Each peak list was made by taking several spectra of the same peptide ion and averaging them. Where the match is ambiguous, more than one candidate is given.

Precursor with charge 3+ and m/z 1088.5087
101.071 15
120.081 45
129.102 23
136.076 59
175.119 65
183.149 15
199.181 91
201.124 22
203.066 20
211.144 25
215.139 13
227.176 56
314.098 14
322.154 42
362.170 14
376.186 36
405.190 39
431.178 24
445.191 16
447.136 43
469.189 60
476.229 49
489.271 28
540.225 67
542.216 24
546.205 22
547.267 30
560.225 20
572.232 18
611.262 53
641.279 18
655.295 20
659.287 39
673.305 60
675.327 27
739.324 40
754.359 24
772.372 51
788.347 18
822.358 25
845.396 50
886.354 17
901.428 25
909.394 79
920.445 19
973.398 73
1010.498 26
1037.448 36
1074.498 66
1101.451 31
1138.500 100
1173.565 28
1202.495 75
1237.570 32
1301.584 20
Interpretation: LLDSEDVFIDLLTDSGTGAVTQSM[Oxidation]QAAM[Oxidation]M[Oxidation]R 0.90
PTMs: oxidation on M24, oxidation on M28 and oxidation on M29; Molecular formula: C135H223N35O52S3; Theoretical neutral mass: 3262.5043 Da; Share of listed intensity explained: 77%; Bond coverage: 13 of 29; Taxon: Escherichia coli; Order taken from the database: D3-D6, F8-V20
Interpreted peaks:
175.12: y1
322.15: y2
469.19: y3
540.23: y4
611.26: y5
739.32: y6
886.35: y7
973.40: y8
1101.45: y9
1202.50: y10
227.18: b2
673.31: b6
772.37: b7
405.19: y3-CH4SO
476.23: y4-CH4SO
547.27: y5-CH4SO
675.33: y6-CH4SO
822.36: y7-CH4SO
909.39: y8-CH4SO
1037.45: y9-CH4SO
542.22: y9-H2O++
1138.50: y10-CH4SO
1237.57: y23-H2O++
655.30: b6-H2O
754.36: b7-H2O
901.43: b8-H2O
199.18: a2
201.12: int(VT)
203.07: int(DS)
215.14: int(LT)
362.17: int(DVF)
376.19: int(FID)
431.18: int(SEDV)
445.19: int(LDSE)
447.14: int(DSED)
489.27: int(FIDL)
101.07: Imm-Q
120.08: Imm-F

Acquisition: The biological source of the sample is Escherichia coli. Ion dissociation was performed by HCD.